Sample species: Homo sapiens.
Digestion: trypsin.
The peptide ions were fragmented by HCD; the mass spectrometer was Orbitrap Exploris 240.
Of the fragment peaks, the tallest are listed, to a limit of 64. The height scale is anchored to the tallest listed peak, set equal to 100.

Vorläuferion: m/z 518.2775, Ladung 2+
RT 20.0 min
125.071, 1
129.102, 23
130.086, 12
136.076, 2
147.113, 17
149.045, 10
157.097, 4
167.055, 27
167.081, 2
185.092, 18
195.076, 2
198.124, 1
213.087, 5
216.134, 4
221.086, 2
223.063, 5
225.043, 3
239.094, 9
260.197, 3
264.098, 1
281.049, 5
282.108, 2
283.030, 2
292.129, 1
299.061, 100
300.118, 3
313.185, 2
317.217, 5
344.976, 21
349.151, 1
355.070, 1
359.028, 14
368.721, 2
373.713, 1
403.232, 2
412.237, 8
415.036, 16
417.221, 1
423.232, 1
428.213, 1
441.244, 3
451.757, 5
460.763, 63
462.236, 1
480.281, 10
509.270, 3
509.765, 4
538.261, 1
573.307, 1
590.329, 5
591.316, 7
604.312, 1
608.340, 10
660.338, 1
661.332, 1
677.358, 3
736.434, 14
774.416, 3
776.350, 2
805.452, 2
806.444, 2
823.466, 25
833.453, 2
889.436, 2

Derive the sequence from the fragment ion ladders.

The precursor at m/z 518.2775, charge 2+, has a neutral mass of 1034.540 Da.

Take water plus a proton (19.018) as the start and read the y series from the C-terminus:
y1 147.113: +128.095 = K
y2 260.197: +113.084 = L/I
y3 317.217: +57.020 = G
y4 480.281: +163.064 = Y
y5 608.340: +128.059 = Q
y6 736.434: +128.094 = K
y7 823.466: +87.032 = S
Difference between MH+ and the last y ion: 212.08 = a gap (could be D + P, in either order)

Take a proton (1.007) as the start and read the b series from the N-terminus:
b2 213.087: +212.080 = a gap (could be D + P, in either order)
b3 300.118: +87.031 = S
b4 428.213: +128.095 = K
b? 776.350: +348.137 = an unread stretch
b? 889.436: +113.086 = L/I
Last b -> MH+ - H2O (whole peptide): 128.10 = K

From these steps alone: (212.080 Da)SKQYGLK. L = Leu or Ile.

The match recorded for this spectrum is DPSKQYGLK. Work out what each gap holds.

212.080 Da is DP, whose residues add up to 212.080.
Whole peptide: calculated 1034.540 Da, measured 1034.540.

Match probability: 99%
Ions assigned:
y1-H2O	129.102
y1-NH3	130.086
Y immonium	136.076
y1	147.113
a2	185.092
b2-H2O	195.076
internal SK-H2O	198.124
b2	213.087
internal SK	216.134
y2	260.197
b3-H2O	282.108
internal QY	292.129
b3	300.118
internal PSK	313.185
y3	317.217
internal QYG	349.151
y6²⁺	368.721
y7-H2O²⁺	403.232
y7²⁺	412.237
b4	428.213
internal PSKQ	441.244
y8-H2O²⁺	451.757
y8²⁺	460.763
internal QYGL	462.236
y4	480.281
p-H2O²⁺	509.270
p-NH3²⁺	509.765
b5-H2O	538.261
y5-NH3	591.316
internal PSKQY	604.312
y5	608.340
internal PSKQYG	661.332
y6	736.434
b7	776.350
y7-H2O	805.452
y7-NH3	806.444
y7	823.466
b8	889.436